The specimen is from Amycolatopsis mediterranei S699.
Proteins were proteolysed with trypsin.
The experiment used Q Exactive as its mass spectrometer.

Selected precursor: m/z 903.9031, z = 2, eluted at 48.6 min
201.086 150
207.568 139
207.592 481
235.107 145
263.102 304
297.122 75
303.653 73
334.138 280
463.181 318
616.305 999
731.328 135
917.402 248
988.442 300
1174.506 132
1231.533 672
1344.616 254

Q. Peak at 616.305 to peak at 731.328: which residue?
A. The match is aspartate (D): gap 115.023, residue mass 115.027.

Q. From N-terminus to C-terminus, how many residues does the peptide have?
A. Peptide length = 16 residues.

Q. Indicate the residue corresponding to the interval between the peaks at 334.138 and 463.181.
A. For a gap of 129.043, the match is glutamate (E), with residue mass 129.043.

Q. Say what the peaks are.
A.
616.305: y5
1231.533: y11
463.181: b4
263.102: b2
988.442: y8
334.138: b3
1344.616: y12
917.402: y7
201.086: internal AE
235.107: a2
731.328: y6
1174.506: y10

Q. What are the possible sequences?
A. DFAELGGEAWDPEQSR
Certainty: high

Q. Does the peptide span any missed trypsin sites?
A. There are none.